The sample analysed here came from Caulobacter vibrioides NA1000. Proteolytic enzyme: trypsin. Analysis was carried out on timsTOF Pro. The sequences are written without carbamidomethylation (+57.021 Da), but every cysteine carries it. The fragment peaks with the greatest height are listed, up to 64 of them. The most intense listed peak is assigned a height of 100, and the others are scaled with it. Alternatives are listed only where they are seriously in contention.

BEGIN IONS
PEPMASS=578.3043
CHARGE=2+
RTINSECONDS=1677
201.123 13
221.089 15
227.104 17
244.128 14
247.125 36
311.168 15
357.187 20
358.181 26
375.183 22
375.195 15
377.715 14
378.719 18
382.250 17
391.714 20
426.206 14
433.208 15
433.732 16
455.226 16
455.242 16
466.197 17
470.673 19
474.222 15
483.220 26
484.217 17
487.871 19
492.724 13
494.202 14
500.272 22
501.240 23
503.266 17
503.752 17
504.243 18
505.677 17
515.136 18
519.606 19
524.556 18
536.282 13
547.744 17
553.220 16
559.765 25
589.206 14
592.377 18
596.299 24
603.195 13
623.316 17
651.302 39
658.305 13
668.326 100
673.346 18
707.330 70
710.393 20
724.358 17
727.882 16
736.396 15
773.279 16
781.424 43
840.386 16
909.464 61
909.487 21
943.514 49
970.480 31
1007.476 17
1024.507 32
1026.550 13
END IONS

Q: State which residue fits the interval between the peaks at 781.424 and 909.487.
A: The residue matching the gap of 128.063 is glutamine (Q), residue mass 128.059.

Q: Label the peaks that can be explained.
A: y2 (247.125) | y3 (375.183) | b9++ (455.242) | int. PEAAN (483.220) | b10-H2O++ (503.752) | b10-NH3++ (504.243) | b6-H2O (536.282) | int. PEAANI (596.299) | b7-NH3 (651.302) | b7 (668.326) | y6 (673.346) | b8 (781.424) | b9 (909.487) | y9 (970.480) | b10-NH3 (1007.476) | b10 (1024.507)

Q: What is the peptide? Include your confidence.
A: {"GKPEAANIQDL": 0.99}

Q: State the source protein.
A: Xaa-pro dipeptidyl-peptidase (CCNA_02237, A0A0H3CBJ5), residues 57 to 67.